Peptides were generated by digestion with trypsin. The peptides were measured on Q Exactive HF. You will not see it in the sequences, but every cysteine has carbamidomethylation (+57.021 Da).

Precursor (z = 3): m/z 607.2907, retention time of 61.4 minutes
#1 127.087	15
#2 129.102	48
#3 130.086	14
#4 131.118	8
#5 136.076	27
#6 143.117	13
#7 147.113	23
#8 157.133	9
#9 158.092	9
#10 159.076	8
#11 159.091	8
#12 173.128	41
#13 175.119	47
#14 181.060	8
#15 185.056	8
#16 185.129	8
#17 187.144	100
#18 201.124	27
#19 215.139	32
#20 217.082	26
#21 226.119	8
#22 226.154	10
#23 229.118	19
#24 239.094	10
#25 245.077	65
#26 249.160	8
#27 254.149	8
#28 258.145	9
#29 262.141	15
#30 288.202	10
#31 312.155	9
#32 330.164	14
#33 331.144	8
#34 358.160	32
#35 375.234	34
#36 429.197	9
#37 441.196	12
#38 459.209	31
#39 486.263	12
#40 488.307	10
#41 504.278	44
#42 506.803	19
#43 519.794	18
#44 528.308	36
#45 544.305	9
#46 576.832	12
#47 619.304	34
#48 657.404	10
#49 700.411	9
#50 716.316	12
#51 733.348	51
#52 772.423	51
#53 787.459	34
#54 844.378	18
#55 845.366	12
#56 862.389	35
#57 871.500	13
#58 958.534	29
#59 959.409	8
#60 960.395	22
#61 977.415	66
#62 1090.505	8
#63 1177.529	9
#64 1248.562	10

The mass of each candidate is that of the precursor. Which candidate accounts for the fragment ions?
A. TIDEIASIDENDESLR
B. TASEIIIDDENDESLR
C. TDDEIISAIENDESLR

TIDEIASIDENDESLR, labeled A.

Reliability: secure
Labelled peaks: y1 (175.119), y2 (288.202), y3 (375.234), y4 (504.278), y5 (619.304), y6 (733.348), y7 (862.389), y8 (977.415), y9 (1090.505), y10 (1177.529), y11 (1248.562), b2 (215.139), b3 (330.164), b4 (459.209), y1-NH3 (158.092), y4-H2O (486.263), y6-NH3 (716.316), y7-H2O (844.378), y7-NH3 (845.366), y8-H2O (959.409), y8-NH3 (960.395), b3-H2O (312.155), b4-H2O (441.196), a2 (187.144), int. IA-CO (157.133), int. AS (159.076), int. SI-CO (173.128), int. IA (185.129), int. SI (201.124), int. ES (217.082), int. ID (229.118), int. DE (245.077), int. IDE (358.160), int. DEIA (429.197)